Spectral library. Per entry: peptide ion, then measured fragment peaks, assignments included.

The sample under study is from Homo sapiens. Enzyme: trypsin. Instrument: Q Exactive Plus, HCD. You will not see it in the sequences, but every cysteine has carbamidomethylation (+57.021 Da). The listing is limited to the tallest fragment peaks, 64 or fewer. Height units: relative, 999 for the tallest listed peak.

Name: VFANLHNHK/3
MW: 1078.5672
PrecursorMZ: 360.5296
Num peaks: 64
110.072 399 imm H
112.087 37
120.081 999 imm F
129.102 224 y1-H2O
130.086 113 y1-NH3
136.076 81
141.066 33
147.113 115 y1
158.093 85
166.061 64
169.061 31
175.119 410
176.082 54
186.087 116
191.118 182
195.087 65
199.180 38
200.139 53
204.077 30
219.113 94
219.149 129 a2
220.119 240
221.103 410
223.155 30
226.118 38
227.175 31
229.129 94
246.156 295
248.114 164
249.098 687
251.149 71
252.109 132
261.155 43
266.161 66 y2-H2O
268.139 30 y4(2+)
284.171 80 y2
305.194 104
308.171 34
314.135 32
333.155 72 internal FAN
334.188 30
362.181 191
363.179 37
365.192 28 internal NLH
371.158 40
373.192 36 y6-NH3(2+)
381.190 38 y3-NH3
381.704 37 y6(2+)
398.213 92 y3
417.222 84 y7(2+)
420.251 46
445.235 39
455.296 29
472.324 713
490.756 47 y8(2+)
500.236 35
517.261 38 y4-H2O
518.247 32 y4-NH3
523.282 34
535.274 114 y4
648.353 70 y5
745.371 49 y6-NH3
762.402 77 y6
833.431 39 y7
Reliability: very strong

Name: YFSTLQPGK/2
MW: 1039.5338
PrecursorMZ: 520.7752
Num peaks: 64
101.071 136 imm Q
110.072 107
116.071 22
119.050 35
120.081 623 imm F
129.102 315 y1-H2O
130.086 95 y1-NH3
136.076 999 imm Y
147.113 215 y1
155.081 42 internal PG
157.134 92
158.093 24
173.129 124
174.055 37
175.119 157
183.077 26
183.149 43
185.128 35
186.123 28 y2-H2O
187.144 24 internal TL-CO
189.087 33 internal ST
197.129 25 internal TL-H2O
199.181 129
200.103 37
201.124 30
204.134 87 y2
207.113 46
215.140 25 internal TL
216.098 25
226.118 25 internal QP
227.176 146
242.150 63 internal LQ
249.160 24
251.150 23
261.158 30
272.172 24
276.171 59
283.144 555 a2
283.176 45 y3-H2O
294.181 445
301.187 716 y3
311.139 78 b2
312.178 27
319.198 32
394.210 25
399.211 71
401.214 63
407.265 36
411.236 57 y4-H2O
412.218 122 y4-NH3
429.246 27 y4
430.231 35 internal STLQ
498.278 44
542.332 22 y5
564.280 66
581.315 63
643.375 36 y6
645.314 36
677.363 71
730.409 226 y7
738.409 27
829.437 49
877.478 47 y8
892.450 25
Reliability: very strong